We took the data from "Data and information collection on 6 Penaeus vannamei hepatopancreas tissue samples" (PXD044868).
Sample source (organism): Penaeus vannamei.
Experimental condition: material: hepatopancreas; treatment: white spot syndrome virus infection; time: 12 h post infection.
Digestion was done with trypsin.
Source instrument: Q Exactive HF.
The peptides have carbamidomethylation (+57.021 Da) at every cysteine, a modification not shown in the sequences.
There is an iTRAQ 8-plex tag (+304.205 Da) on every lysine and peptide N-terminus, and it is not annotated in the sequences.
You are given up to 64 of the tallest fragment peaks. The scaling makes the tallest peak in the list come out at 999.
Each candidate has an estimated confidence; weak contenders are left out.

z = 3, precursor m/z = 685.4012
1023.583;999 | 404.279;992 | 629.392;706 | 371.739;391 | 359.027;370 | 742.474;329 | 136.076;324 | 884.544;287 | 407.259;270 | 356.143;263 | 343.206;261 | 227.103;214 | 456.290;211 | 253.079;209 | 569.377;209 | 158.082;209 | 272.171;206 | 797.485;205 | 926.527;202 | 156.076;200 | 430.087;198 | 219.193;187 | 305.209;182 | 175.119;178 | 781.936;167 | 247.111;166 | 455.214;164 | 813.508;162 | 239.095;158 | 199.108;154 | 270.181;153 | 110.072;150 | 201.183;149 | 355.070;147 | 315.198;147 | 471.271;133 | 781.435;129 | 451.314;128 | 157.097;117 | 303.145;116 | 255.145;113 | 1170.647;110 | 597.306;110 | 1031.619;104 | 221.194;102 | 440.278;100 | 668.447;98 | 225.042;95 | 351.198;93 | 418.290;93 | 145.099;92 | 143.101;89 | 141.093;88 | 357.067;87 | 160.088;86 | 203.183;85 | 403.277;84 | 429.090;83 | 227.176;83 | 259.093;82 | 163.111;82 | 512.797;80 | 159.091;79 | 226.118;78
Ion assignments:
175.119  y1 +R
272.171  y2 +P
343.206  y3 +A
456.290  y4 +L
569.377  y5 +L
668.447  y6 +V
797.485  y7 +E
926.527  y8 +E
1023.583  y9 +P
1170.647  y10 +F
404.279  b1 +V
629.392  b4 +PAG
742.474  b5 +L
813.508  b6 +A
884.544  b7 +A
1031.619  b8 +F
255.145  y2-NH3
199.108  internal PE-CO
226.118  internal PAG
227.103  internal PE
227.176  internal LL
259.093  internal EE
356.143  internal PEE
455.214  internal PEEV
305.209  whole tag
Match: VPAGLAAFPEEVLLAPR (very strong)
PTMs: only the fixed ones | Molecular formula: C89[13C]7H156N23[15N]O25 | Calculated mass: 2053.1879 Da | Mass error: -3.0 ppm | Matched intensity: 53% | Bonds covered: 14 of 16 | Protein match: Epoxide hydrolase (C7M84_013197, A0A423SWR8) | Residues: 396-412 | Neutral mass: 2053.182 Da